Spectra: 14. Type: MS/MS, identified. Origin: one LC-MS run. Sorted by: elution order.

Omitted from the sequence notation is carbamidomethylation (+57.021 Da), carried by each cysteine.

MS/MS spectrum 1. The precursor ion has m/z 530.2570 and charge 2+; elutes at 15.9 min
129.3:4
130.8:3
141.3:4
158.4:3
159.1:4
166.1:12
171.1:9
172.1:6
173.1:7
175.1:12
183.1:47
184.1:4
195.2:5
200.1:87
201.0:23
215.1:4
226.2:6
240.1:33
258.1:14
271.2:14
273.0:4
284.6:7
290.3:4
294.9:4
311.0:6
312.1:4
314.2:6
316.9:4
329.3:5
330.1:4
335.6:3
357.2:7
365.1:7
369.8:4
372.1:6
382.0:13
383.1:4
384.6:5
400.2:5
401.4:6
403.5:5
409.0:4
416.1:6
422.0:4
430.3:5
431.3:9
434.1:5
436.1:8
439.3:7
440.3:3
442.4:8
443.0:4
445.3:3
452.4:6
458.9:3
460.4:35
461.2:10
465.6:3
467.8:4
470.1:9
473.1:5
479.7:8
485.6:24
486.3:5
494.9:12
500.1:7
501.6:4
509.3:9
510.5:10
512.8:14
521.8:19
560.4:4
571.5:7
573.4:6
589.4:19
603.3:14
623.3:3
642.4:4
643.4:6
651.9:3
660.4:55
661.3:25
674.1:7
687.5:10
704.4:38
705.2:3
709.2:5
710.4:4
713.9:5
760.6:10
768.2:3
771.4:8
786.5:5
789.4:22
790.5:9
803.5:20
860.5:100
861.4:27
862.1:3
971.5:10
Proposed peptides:
#1 AQAEAEGIDR (near certain)
Theoretical neutral mass: 1058.4993 Da
Mass error: +0.2 ppm
Intensity explained: 45%
Bonds covered: 8 of 9
From protein: 3-isopropylmalate dehydratase large subunit (leuC, B7KRK4)
Observed mass: 1058.499 Da
Order not shown by the fragments: G7-I8
Ions assigned: 175.1 is y1, 290.3 is y2, 460.4 is y4, 589.4 is y5, 660.4 is y6, 789.4 is y7, 860.5 is y8, 494.9 is y9++, 200.1 is b2, 271.2 is b3, 400.2 is b4, 642.4 is y6-H2O, 771.4 is y7-H2O, 971.5 is y9-NH3, 183.1 is b2-NH3, 661.3 is y6 M+1, 790.5 is y7 M+1, 861.4 is y8 M+1

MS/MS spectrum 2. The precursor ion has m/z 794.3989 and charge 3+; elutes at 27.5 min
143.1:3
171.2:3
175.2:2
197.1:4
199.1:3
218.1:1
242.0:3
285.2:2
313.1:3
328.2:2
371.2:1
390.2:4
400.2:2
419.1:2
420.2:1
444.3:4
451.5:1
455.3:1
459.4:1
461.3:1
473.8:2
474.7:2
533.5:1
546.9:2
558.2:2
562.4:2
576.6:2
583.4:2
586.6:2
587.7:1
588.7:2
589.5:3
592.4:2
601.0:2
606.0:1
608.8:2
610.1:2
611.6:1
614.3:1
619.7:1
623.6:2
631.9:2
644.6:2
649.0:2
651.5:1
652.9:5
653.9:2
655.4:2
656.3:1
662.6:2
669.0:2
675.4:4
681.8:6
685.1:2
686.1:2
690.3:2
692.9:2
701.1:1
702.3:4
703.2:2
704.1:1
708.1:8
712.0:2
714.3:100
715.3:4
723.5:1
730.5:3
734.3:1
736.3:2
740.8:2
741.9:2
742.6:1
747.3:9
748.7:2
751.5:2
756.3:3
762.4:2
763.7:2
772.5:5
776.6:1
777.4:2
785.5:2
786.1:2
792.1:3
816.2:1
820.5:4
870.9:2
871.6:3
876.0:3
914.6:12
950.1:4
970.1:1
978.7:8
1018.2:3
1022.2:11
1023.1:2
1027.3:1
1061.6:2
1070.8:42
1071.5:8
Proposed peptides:
#1 AAVPSGASTGAHEAVELRDGDKSR (near certain)
Theoretical neutral mass: 2380.1731 Da
Mass error: +0.7 ppm
Intensity explained: 52%
Bonds covered: 12 of 23
From protein: Enolase (eno, A9W6G9)
Observed mass: 2380.175 Da
Order not shown by the fragments: A11-D19, G20-D21, K22-S23
Ions assigned: 175.2 is y1, 390.2 is y3, 562.4 is y5, 792.1 is y14++, 820.5 is y15++, 870.9 is y16++, 914.6 is y17++, 950.1 is y18++, 978.7 is y19++, 1022.2 is y20++, 1070.8 is y21++, 714.3 is y21+++, 143.1 is b2, 747.3 is y22+++ or y13-H2O++

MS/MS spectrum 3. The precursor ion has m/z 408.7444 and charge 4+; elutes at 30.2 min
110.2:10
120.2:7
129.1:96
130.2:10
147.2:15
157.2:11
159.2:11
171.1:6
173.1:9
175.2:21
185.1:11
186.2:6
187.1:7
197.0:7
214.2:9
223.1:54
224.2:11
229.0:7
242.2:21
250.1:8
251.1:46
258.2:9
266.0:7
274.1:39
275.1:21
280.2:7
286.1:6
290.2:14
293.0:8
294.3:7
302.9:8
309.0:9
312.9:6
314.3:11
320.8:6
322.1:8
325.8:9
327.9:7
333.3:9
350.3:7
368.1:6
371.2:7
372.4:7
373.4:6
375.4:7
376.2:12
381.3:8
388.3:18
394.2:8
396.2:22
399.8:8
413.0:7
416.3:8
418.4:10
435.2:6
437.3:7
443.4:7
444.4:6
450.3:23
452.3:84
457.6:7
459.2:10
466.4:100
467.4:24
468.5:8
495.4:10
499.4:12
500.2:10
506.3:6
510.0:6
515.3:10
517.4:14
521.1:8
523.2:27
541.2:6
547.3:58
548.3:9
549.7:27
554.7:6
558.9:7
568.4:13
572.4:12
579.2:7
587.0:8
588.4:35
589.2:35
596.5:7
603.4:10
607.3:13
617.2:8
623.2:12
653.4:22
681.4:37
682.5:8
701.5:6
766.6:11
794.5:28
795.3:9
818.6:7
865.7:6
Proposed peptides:
#1 HIGEGRPALIAEIKK (near certain)
Theoretical neutral mass: 1630.9519 Da
Mass error: -2.1 ppm
Intensity explained: 29%
Bonds covered: 10 of 14
From protein: Indole-3-glycerol phosphate synthase (trpC, B7KUW0)
Observed mass: 1630.948 Da
Order not shown by the fragments: H1-I2, G3-E4, G5-R6, I13-K14
Ions assigned: 147.2 is y1, 388.3 is y3, 517.4 is y4, 588.4 is y5, 701.5 is y6, 443.4 is y8++, 251.1 is b2, 437.3 is b4, 325.8 is b6++, 818.6 is b8, 466.4 is b9++, 623.2 is b12++, 129.1 is y1-H2O, 258.2 is y2-NH3, 223.1 is a2, 280.2 is a3

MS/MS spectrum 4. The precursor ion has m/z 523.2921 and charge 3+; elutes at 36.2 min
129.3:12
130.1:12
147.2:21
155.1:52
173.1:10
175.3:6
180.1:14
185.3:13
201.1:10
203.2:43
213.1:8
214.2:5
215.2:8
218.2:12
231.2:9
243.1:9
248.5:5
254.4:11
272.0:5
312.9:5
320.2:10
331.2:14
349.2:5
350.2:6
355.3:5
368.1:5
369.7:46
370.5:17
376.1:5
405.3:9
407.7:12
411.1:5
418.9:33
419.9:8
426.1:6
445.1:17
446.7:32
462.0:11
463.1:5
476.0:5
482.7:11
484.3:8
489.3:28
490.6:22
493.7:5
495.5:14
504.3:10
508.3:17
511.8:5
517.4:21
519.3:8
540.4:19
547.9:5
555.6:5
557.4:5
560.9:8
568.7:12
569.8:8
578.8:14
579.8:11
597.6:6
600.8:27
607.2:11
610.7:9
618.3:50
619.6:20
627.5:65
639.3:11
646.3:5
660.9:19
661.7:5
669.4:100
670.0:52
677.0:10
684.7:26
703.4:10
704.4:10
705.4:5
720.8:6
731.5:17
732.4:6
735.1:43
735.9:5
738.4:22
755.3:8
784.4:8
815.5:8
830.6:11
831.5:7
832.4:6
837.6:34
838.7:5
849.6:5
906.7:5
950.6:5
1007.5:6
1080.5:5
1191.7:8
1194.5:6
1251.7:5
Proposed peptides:
#1 VMHRVDVIEGTLAK (near certain)
Theoretical neutral mass: 1566.8552 Da
Mass error: -0.5 ppm
Intensity explained: 43%
Bonds covered: 10 of 13
Observed mass: 1566.854 Da
Order not shown by the fragments: R4-D6, G10-T11
Ions assigned: 147.2 is y1, 218.2 is y2, 331.2 is y3, 489.3 is y5, 618.3 is y6, 731.5 is y7, 830.6 is y8, 600.8 is y11++, 669.4 is y12++, 446.7 is y12+++, 735.1 is y13++, 231.2 is b2, 738.4 is b6, 369.7 is b6++, 837.6 is b7, 950.6 is b8, 476.0 is b8++, 540.4 is b9++, 130.1 is y1-NH3, 201.1 is y2-NH3, 213.1 is b2-H2O, 350.2 is b3-H2O, 203.2 is a2, 517.4 is parent-H2O+++, 732.4 is y7 M+1, 831.5 is y8 M+1, 838.7 is b7 M+1

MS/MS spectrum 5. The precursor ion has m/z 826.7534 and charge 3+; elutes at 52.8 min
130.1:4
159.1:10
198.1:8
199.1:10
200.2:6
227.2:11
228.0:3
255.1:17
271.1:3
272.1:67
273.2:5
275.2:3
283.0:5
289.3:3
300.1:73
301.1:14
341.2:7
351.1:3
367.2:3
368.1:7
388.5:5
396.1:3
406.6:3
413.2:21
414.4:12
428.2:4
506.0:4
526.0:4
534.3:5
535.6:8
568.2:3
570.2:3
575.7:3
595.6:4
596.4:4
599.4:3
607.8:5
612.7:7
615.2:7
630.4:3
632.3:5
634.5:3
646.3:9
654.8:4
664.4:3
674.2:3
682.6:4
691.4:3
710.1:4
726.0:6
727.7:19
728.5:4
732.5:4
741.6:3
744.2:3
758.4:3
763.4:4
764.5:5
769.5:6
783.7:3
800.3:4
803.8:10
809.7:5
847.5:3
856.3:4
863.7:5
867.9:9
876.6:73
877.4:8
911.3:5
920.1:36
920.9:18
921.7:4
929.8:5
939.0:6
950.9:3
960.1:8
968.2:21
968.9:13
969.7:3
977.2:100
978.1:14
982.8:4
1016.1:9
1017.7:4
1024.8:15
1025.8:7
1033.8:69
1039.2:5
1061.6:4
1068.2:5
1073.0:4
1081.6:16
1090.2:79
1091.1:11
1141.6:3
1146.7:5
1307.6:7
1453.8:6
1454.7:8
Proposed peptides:
#1 WIILNSPSNPSGAAYTRDEMKK (near certain)
Theoretical neutral mass: 2477.2373 Da
Mass error: +0.4 ppm
Intensity explained: 57%
Bonds covered: 9 of 21
Observed mass: 2477.238 Da
Order not shown by the fragments: P7-N9, P10-A13, A14-M20
Ions assigned: 275.2 is y2, 1141.6 is y9, 1453.8 is y13, 727.7 is y13++, 876.6 is y16++, 920.1 is y17++, 977.2 is y18++, 1033.8 is y19++, 1090.2 is y20++, 1146.7 is y21++, 300.1 is b2, 413.2 is b3, 130.1 is y1-NH3, 632.3 is y5-H2O, 968.2 is y18-H2O++, 272.1 is a2, 535.6 is y4 or y8++, 867.9 is y16-NH3++ or y16-H2O++, 1024.8 is y19-H2O++ or y19-NH3++, 159.1 is immonium W

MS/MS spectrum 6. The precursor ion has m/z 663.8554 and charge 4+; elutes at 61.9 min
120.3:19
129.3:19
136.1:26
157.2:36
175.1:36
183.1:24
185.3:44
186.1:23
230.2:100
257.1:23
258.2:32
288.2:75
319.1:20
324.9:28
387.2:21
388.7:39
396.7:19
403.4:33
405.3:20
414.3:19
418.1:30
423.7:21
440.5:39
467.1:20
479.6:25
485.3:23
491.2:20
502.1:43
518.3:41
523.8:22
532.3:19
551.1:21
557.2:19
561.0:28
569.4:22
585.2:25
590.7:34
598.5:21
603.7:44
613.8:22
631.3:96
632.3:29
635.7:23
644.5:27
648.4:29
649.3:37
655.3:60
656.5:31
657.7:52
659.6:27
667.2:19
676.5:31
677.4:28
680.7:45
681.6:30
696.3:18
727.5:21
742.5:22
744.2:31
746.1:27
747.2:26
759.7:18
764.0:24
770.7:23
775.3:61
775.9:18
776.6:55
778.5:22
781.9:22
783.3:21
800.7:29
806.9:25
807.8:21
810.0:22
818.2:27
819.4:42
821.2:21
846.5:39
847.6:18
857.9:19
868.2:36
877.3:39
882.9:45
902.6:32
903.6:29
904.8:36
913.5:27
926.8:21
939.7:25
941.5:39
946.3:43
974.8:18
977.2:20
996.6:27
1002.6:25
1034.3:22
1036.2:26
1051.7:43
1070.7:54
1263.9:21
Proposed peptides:
#1 ARVEGYVASTKPLSYQGTLIDDIR (near certain)
Theoretical neutral mass: 2651.3919 Da
Mass error: +0.2 ppm
Intensity explained: 27%
Bonds covered: 14 of 23
Observed mass: 2651.392 Da
Order not shown by the fragments: A1-G5, S9-T10, P12-Q16
Ions assigned: 175.1 is y1, 288.2 is y2, 403.4 is y3, 518.3 is y4, 631.3 is y5, 744.2 is y6, 902.6 is y8, 746.1 is y13++, 810.0 is y14++, 939.7 is y17++, 1070.7 is y19++, 257.1 is b5++, 676.5 is b6, 775.3 is b7, 846.5 is b8, 1034.3 is b10, 904.8 is b17++, 157.2 is y1-H2O, 423.7 is b8++ or y7++, 136.1 is immonium Y, 632.3 is y5 M+1, 847.6 is b8 M+1

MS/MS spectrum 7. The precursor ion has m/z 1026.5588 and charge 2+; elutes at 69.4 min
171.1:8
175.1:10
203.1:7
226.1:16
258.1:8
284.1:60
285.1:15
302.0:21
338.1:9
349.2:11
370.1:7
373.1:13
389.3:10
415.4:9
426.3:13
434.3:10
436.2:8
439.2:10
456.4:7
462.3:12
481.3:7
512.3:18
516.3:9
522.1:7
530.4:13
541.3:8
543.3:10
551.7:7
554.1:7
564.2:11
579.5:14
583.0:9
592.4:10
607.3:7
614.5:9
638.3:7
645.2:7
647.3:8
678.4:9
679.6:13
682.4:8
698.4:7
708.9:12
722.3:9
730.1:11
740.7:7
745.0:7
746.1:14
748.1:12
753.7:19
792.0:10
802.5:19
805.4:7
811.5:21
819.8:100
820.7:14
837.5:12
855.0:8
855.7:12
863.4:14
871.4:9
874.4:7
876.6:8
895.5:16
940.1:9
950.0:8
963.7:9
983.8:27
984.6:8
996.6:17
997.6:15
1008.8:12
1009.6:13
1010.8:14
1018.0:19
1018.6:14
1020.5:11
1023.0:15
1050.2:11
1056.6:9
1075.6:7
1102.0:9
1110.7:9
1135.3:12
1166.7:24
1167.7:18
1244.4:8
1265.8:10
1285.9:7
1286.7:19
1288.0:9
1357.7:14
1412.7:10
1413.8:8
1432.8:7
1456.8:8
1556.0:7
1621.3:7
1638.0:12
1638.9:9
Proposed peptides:
#1 STILPQFVGITFGVHNGHK (near certain)
Theoretical neutral mass: 2051.0952 Da
Mass error: +3.8 ppm
Intensity explained: 31%
Bonds covered: 10 of 18
From protein: Small ribosomal subunit protein uS19 (rpsS, A9W4Q5)
Observed mass: 2051.103 Da
Order not shown by the fragments: S1-I3, G9-I10, F12-V14, H15-G17, H18-K19
Ions assigned: 284.1 is y2, 592.4 is y5, 895.5 is y8, 996.6 is y9, 1166.7 is y11, 1265.8 is y12, 1412.7 is y13, 1638.0 is y15, 819.8 is y15++, 302.0 is b3, 415.4 is b4, 512.3 is b5, 1056.6 is b10, 171.1 is b2-H2O, 1286.7 is b12-H2O, 1432.8 is a14, 1167.7 is y11 M+1, 1413.8 is y13 M+1, 1638.9 is y15 M+1

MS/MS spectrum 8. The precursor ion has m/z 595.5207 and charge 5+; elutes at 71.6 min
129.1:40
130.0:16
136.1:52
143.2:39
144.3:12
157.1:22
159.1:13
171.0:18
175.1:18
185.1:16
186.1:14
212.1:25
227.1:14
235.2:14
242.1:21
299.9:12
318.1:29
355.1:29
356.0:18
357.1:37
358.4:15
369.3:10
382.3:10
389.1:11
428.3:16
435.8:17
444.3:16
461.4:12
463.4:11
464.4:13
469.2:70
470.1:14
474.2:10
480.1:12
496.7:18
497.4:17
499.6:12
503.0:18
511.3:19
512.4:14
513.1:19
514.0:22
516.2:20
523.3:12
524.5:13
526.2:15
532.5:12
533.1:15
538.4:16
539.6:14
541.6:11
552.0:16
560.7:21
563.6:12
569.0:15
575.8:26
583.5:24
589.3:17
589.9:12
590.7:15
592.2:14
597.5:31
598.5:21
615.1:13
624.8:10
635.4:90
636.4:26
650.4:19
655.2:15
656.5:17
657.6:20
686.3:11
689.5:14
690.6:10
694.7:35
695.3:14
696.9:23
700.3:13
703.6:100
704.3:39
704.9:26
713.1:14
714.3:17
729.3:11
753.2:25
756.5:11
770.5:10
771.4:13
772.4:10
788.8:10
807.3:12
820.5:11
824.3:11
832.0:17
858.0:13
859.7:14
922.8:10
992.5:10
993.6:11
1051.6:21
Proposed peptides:
#1 LAGWLKPDGILYAAVPNMAATGKPPHER (near certain)
Theoretical neutral mass: 2972.5695 Da
Mass error: -0.8 ppm
Intensity explained: 24%
Bonds covered: 12 of 27
From protein: Methyltransferase type 11 (BK022_08020, A0A1S1P267)
Observed mass: 2972.567 Da
Order not shown by the fragments: L1-A2, L5-I10, L11-A13, P16-A19, A20-T21, G22-K23, P25-E27
Ions assigned: 175.1 is y1, 538.4 is y4, 635.4 is y5, 820.5 is y7, 992.5 is y9, 703.6 is y13++, 753.2 is y14++, 788.8 is y15++, 185.1 is b2, 242.1 is b3, 428.3 is b4, 1051.6 is b10, 157.1 is a2 or y1-H2O, 136.1 is immonium Y, 159.1 is immonium W, 636.4 is y5 M+1

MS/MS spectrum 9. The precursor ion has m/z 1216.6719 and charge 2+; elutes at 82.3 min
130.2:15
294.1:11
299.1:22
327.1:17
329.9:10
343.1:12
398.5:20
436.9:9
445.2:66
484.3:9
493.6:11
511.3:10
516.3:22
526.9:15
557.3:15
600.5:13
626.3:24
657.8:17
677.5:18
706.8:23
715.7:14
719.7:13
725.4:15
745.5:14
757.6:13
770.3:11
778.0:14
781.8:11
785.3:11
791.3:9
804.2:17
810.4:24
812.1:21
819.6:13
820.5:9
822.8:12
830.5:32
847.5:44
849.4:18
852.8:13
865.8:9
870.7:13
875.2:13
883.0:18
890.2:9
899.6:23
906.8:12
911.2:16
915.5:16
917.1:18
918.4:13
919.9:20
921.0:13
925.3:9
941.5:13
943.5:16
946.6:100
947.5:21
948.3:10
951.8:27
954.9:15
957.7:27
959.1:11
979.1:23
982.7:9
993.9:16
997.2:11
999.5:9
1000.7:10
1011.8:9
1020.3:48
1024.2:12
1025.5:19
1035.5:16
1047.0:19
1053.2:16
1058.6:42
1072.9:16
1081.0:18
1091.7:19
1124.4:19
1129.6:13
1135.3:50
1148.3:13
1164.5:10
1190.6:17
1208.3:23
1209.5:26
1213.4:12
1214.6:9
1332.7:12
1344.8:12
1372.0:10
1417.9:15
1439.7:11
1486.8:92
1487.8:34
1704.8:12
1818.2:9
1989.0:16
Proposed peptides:
#1 VLNAIAQHVPFLLGGSADLAPSNK (very likely)
Theoretical neutral mass: 2431.3223 Da
Mass error: +2.8 ppm
Intensity explained: 27%
Bonds covered: 8 of 23
From protein: Transketolase (tkt, A0AAX3WE77)
Observed mass: 2431.329 Da
Order not shown by the fragments: V1-N3, A4-I5, A6-H8, P10-F11, L13-L19, P21-K24
Ions assigned: 445.2 is y4, 516.3 is y5, 1129.6 is y12, 1486.8 is y15, 327.1 is b3, 511.3 is b5, 847.5 is b8, 946.6 is b9, 1190.6 is b11, 830.5 is b8-NH3, 299.1 is a3, 819.6 is a8, 947.5 is b9 M+1, 1487.8 is y15 M+1

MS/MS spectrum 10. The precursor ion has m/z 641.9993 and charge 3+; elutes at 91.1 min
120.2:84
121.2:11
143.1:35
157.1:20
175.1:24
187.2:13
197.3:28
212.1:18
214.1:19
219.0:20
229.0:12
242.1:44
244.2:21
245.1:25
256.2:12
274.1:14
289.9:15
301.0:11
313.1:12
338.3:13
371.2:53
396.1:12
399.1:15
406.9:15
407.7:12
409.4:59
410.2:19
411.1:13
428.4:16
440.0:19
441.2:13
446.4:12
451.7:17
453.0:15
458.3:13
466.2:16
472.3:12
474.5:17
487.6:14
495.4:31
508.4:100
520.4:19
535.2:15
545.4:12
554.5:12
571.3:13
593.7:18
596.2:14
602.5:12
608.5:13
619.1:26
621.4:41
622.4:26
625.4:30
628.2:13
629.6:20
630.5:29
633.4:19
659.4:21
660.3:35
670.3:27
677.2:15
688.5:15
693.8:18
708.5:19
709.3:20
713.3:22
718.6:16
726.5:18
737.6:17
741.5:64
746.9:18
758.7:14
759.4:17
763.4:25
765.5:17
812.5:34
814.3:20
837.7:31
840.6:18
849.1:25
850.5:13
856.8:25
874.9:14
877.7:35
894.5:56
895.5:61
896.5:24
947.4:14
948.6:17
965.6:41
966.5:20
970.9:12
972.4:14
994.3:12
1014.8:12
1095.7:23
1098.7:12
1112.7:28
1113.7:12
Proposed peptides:
#1 AAVAEDLAAFAGTDLVAYR (near certain)
Theoretical neutral mass: 1922.9738 Da
Mass error: +1.2 ppm
Intensity explained: 35%
Bonds covered: 14 of 18
Observed mass: 1922.976 Da
Order not shown by the fragments: E5-L7, T13-D14
Ions assigned: 175.1 is y1, 338.3 is y2, 409.4 is y3, 508.4 is y4, 621.4 is y5, 837.7 is y7, 894.5 is y8, 965.6 is y9, 1112.7 is y10, 628.2 is y12++, 143.1 is b2, 242.1 is b3, 313.1 is b4, 670.3 is b7, 741.5 is b8, 812.5 is b9, 406.9 is b9++, 758.7 is b16++, 120.2 is immonium F, 410.2 is y3 M+1, 966.5 is y9 M+1, 1113.7 is y10 M+1

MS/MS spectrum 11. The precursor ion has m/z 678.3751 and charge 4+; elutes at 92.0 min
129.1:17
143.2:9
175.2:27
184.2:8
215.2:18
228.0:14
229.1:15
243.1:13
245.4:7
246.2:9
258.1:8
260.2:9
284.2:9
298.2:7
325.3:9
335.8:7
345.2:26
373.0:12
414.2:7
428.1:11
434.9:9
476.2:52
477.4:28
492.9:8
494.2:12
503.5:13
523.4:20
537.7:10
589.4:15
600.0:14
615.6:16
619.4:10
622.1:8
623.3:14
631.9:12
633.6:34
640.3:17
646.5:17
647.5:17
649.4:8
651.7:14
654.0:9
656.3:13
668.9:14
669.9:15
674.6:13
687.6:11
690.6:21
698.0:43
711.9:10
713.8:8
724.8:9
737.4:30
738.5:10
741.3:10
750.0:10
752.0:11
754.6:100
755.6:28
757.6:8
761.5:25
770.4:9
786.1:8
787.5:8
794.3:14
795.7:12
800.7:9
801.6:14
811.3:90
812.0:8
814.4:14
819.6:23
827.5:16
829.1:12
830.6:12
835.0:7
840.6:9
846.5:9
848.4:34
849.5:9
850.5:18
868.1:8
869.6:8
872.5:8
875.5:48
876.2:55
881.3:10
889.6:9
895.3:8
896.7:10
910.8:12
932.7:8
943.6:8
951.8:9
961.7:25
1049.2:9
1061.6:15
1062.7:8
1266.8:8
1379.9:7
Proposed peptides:
#1 IEKPQALTRLDEIIEISDGIMVAR (near certain)
Theoretical neutral mass: 2709.4735 Da
Mass error: -0.8 ppm
Intensity explained: 39%
Bonds covered: 14 of 23
From protein: Pyruvate kinase (pyk, A0A1S1P7P5)
Observed mass: 2709.471 Da
Order not shown by the fragments: I1-E2, K3-D11
Ions assigned: 175.2 is y1, 246.2 is y2, 345.2 is y3, 476.2 is y4, 589.4 is y5, 646.5 is y6, 761.5 is y7, 848.4 is y8, 961.7 is y9, 243.1 is b2, 633.6 is b11++, 698.0 is b12++, 754.6 is b13++, 811.3 is b14++, 875.5 is b15++, 1061.6 is b19++, 830.6 is y8-H2O, 943.6 is y9-H2O, 649.4 is b6-H2O, 215.2 is a2, 849.5 is y8 M+1

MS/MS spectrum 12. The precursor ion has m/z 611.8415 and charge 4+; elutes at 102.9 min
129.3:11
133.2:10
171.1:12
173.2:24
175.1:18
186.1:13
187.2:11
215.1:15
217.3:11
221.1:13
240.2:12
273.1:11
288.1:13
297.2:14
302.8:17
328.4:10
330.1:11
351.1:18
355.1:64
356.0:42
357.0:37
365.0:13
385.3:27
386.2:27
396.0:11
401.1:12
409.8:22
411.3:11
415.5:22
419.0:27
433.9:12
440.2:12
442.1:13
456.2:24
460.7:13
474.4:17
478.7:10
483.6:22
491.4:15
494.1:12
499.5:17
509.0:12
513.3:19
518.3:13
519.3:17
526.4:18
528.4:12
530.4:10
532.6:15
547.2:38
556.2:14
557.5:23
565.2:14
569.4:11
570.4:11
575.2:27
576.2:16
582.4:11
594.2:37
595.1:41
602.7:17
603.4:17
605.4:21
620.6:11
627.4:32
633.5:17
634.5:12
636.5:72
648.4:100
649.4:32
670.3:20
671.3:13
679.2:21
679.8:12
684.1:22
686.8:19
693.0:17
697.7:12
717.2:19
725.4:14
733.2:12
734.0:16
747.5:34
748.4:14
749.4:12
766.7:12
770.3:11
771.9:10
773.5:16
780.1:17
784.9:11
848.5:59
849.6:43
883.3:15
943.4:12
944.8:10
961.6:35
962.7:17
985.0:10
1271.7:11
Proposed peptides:
#1 LSGKLPEGTTATDLVLTVTQMLR (near certain)
Theoretical neutral mass: 2443.3356 Da
Mass error: +0.5 ppm
Intensity explained: 30%
Bonds covered: 12 of 22
Observed mass: 2443.337 Da
Order not shown by the fragments: L1-K4, L5-E7, G8-A11, T12-D13, Q20-M21
Ions assigned: 175.1 is y1, 288.1 is y2, 547.2 is y4, 648.4 is y5, 747.5 is y6, 848.5 is y7, 961.6 is y8, 386.2 is b4, 725.4 is b7, 528.4 is b11++, 1271.7 is b13, 636.5 is b13++, 693.0 is b14++, 240.2 is b3-H2O, 627.4 is b13-H2O++, 173.2 is a2, 649.4 is y5 M+1, 748.4 is y6 M+1, 962.7 is y8 M+1

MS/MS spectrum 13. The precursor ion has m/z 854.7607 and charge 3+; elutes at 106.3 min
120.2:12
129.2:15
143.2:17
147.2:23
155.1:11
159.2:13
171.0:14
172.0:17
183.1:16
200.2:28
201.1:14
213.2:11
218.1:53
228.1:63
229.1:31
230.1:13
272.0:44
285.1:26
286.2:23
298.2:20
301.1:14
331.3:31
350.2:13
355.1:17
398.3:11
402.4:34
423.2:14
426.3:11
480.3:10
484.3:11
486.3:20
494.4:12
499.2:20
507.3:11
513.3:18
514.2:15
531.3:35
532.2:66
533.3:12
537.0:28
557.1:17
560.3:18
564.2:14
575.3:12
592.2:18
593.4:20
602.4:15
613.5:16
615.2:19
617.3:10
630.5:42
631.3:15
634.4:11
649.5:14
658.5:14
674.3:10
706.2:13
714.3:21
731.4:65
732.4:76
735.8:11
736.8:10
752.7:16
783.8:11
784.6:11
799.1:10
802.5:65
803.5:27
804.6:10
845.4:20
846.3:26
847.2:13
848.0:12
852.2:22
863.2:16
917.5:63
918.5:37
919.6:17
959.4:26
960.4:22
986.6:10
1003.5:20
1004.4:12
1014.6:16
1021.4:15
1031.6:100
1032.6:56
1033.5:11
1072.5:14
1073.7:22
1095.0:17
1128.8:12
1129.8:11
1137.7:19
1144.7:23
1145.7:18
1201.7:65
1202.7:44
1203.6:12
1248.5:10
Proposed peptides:
#1 ASMPGMMDTVLNLGLNDATVEALAK (near certain)
Theoretical neutral mass: 2561.2539 Da
Mass error: +2.5 ppm
Intensity explained: 39%
Bonds covered: 16 of 24
Observed mass: 2561.260 Da
Order not shown by the fragments: A1-S2, M3-M6, D8-V10, L11-L13
Ions assigned: 147.2 is y1, 218.1 is y2, 331.3 is y3, 402.4 is y4, 531.3 is y5, 630.5 is y6, 731.4 is y7, 802.5 is y8, 917.5 is y9, 1031.6 is y10, 1144.7 is y11, 1201.7 is y12, 159.2 is b2, 575.3 is b6, 706.2 is b7, 1021.4 is b10, 129.2 is y1-H2O, 200.2 is y2-H2O, 513.3 is y5-H2O, 1014.6 is y10-NH3, 631.3 is y6 M+1, 803.5 is y8 M+1, 918.5 is y9 M+1, 1032.6 is y10 M+1, 1145.7 is y11 M+1

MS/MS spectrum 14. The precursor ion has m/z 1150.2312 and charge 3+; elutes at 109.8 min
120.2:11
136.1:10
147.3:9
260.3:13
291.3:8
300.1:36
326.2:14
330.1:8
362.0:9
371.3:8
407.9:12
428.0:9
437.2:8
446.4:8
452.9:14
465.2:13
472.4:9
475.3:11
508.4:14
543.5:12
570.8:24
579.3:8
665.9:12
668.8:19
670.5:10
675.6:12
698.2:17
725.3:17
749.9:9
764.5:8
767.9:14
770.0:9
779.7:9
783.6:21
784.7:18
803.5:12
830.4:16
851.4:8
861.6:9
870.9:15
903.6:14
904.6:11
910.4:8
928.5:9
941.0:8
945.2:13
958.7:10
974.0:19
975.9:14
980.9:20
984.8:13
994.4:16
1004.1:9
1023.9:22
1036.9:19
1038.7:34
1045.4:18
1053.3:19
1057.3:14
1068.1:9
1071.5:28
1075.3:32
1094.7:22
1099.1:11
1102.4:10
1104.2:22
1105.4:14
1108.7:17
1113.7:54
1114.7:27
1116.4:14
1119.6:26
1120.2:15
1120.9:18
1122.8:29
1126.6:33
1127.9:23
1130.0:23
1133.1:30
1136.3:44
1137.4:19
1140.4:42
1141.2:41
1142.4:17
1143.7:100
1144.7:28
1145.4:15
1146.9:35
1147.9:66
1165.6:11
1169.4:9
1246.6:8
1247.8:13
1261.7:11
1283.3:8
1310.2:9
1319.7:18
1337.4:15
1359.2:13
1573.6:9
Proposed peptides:
#1 DLAAGQNLSGETAFTLYDTYGFPLDLTQDALK (very likely)
Theoretical neutral mass: 3447.6722 Da
Mass error: -0.1 ppm
Intensity explained: 16%
Bonds covered: 12 of 31
From protein: Alanine--tRNA ligase (alaS, A9W5Y4)
Observed mass: 3447.672 Da
Order not shown by the fragments: D1-A3, G5-N7, S9-G10, E11-T12, A13-F22, P23-L24, D25-L26, T27-Q28, D29-A30
Ions assigned: 147.3 is y1, 260.3 is y2, 446.4 is y4, 675.6 is y6, 903.6 is y8, 1113.7 is y10, 1146.9 is y20++, 1261.7 is y22++, 300.1 is b3, 371.3 is b4, 670.5 is b7, 783.6 is b8, 579.3 is b12++, 120.2 is immonium F, 136.1 is immonium Y, 1114.7 is y10 M+1

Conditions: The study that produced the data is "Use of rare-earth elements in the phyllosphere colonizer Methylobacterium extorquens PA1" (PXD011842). Biological source: Methylorubrum extorquens PA1. Peptides were produced with trypsin as the protease. Acquisition: HCD on Orbitrap Fusion. Fragment tolerance: 0.5 m/z.